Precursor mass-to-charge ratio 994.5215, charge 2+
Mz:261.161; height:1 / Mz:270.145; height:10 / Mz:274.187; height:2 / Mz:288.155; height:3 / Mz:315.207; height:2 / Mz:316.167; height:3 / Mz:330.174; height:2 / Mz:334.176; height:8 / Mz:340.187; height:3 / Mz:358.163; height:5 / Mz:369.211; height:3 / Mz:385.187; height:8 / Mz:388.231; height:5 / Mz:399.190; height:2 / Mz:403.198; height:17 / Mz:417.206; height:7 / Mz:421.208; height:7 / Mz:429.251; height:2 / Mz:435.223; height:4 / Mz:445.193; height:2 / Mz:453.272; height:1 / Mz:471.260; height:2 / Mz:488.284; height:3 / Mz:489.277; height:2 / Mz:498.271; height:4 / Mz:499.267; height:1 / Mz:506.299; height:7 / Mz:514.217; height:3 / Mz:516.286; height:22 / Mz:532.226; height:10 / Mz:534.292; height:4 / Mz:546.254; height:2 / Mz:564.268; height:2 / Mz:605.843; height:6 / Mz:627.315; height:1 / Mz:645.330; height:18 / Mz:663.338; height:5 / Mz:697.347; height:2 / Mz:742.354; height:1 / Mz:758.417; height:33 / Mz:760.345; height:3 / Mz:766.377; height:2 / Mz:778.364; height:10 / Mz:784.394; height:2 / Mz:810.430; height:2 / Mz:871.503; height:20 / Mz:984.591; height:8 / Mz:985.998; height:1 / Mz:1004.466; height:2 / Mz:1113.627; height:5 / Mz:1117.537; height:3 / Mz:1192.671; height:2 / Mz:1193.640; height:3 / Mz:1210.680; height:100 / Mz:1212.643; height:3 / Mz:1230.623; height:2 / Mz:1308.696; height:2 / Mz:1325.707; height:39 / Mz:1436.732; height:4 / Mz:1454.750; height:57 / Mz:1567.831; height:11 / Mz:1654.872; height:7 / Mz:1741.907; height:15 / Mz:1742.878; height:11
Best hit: FVSSIEDPELILEQNVR
Conf.: almost certain
Elemental formula: C88H142N22O30
Precursor mass error: +1.1 ppm
Intensity explained: 85%
Backbone bonds with an ion: 14 of 16
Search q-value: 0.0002
From protein: PspA/IM30 family protein (MXAN_5703, Q1D0I2)
Location: 16-32
Observed mass: 1987.028 Da
Order taken from the database: F1-V2, V16-R17
Annotation: 274.187 y2, 388.231 y3, 516.286 y4, 645.330 y5, 758.417 y6, 871.503 y7, 984.591 y8, 1113.627 y9, 1210.680 y10, 605.843 y10^2, 1325.707 y11, 1454.750 y12, 1567.831 y13, 1654.872 y14, 1741.907 y15, 334.176 b3, 421.208 b4, 534.292 b5, 663.338 b6, 778.364 b7, 1004.466 b9, 1117.537 b10, 1230.623 b11, 499.267 y4-17, 627.315 y5-18, 1192.671 y10-18, 1193.640 y10-17, 1308.696 y11-17, 1436.732 y12-18, 316.167 b3-18, 403.198 b4-18, 760.345 b7-18, 506.299 a5, 985.998 precursor-17^2, 270.145 int. SSI-18, 288.155 int. SSI, 340.187 int. PEL, 358.163 int. IED, 445.193 int. SIED, 453.272 int. PELI

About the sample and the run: The sample was obtained from Myxococcus xanthus DK 1622. Protease used: trypsin. Mass spectrometer: Orbitrap Exploris 480. Fragmentation method: HCD.